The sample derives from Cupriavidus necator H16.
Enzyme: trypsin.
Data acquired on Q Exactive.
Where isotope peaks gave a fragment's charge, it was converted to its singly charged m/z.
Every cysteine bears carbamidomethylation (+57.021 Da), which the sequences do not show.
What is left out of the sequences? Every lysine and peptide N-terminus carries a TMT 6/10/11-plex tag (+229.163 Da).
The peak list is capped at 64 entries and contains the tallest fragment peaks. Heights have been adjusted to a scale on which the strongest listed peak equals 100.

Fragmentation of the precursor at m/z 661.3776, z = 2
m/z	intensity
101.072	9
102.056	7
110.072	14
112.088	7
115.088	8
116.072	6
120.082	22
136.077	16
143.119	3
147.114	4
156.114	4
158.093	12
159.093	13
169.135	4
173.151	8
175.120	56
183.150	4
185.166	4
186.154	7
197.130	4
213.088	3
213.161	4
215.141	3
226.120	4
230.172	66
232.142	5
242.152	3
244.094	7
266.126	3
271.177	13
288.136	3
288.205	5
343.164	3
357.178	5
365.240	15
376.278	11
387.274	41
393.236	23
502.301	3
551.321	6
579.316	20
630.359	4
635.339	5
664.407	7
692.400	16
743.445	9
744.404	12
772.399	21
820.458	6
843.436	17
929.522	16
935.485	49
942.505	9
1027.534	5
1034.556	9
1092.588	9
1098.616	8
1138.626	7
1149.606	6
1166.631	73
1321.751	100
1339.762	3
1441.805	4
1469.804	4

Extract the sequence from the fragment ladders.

The precursor, m/z 661.3776 with charge state 2+, has neutral mass 1320.741 Da.

Starting from water plus a proton (19.018), the y series reads from the C-terminus:
y1 175.120: +156.102 = R
y2 288.205: +113.085 = L/I
y3 387.274: +99.069 = V
y4 502.301: +115.027 = D
y5 630.359: +128.058 = Q
y6 743.445: +113.086 = L/I
y7 929.522: +186.077 = W
From the last y ion up to MH+: 392.23 = Y with the terminal +229.16

In the b series, reading runs from the N-terminus and begins at a proton (1.007):
b1 393.236: +392.229 = Y with the terminal +229.16
b2 579.316: +186.080 = W
b3 692.400: +113.084 = L/I
b4 820.458: +128.058 = Q
b5 935.485: +115.027 = D
b6 1034.556: +99.071 = V
Spacing between the final b ion and MH+ minus water: 269.18 = maybe L/I + R; order not shown

The sequence assigned to this spectrum is YWLQDVLR, and its computed mass is 1320.739 Da. The ladders do not distinguish L from I.

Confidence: firm, 99%
Explained peaks: {"1321.751": "parent", "230.172": "tag ion", "175.120": "y_1", "935.485": "b_5", "387.274": "y_3", "393.236": "b_1", "579.316": "b_2", "692.400": "b_3", "929.522": "y_7", "136.077": "Imm-Y", "365.240": "a_1", "271.177": "y_2-NH3", "159.093": "Imm-W", "158.093": "y_1-NH3", "1034.556": "b_6", "101.072": "Imm-Q", "743.445": "y_6", "664.407": "a_3", "112.088": "Imm-R-NH3", "551.321": "a_2", "820.458": "b_4", "357.178": "int. LQD", "288.205": "y_2", "630.359": "y_5", "343.164": "int. QDV", "502.301": "y_4"}